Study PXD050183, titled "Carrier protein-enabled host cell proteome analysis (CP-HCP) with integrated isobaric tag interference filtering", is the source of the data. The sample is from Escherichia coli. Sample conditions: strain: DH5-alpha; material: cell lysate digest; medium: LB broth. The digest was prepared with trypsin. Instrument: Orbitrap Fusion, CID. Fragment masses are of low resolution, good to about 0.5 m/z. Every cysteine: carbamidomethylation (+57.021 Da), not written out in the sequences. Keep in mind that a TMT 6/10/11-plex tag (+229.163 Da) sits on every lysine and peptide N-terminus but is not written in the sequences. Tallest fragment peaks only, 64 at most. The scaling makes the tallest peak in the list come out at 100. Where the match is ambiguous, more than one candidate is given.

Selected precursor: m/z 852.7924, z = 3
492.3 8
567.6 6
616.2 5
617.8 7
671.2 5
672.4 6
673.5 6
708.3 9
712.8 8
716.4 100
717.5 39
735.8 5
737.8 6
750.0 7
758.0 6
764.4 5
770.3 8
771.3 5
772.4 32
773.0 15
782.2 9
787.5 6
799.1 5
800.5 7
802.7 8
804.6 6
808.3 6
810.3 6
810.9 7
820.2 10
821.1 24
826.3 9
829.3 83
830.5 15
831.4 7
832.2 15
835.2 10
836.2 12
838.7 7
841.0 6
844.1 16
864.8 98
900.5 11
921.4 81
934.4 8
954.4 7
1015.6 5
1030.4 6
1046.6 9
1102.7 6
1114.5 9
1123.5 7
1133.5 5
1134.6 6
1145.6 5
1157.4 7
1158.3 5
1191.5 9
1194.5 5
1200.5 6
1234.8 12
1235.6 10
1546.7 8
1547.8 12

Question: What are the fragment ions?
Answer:
* 716.4 = y4
* 829.3 = y5
* 900.5 = y6
* 782.2 = y12 2+
* 810.3 = y13 2+
* 616.2 = b4
* 836.2 = b6
* 1123.5 = b9
* 1194.5 = b10
* 772.4 = b13 2+
* 864.8 = b15 2+
* 921.4 = b16 2+
* 708.3 = y11-H2O 2+ or b12 2+

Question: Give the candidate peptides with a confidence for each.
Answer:
- IATTGYTGEAGYEIALPNEK [near certain, 99%]

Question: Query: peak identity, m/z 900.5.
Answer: m/z 900.5 is y6: the last 6 residues (ALPNEK), charge 1+.

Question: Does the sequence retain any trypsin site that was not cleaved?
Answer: No missed sites.

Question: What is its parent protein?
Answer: Aminomethyltransferase (gcvT, Q8XD32), residues 184 to 203.

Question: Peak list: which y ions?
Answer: y4, y5, y6, y12 and y13.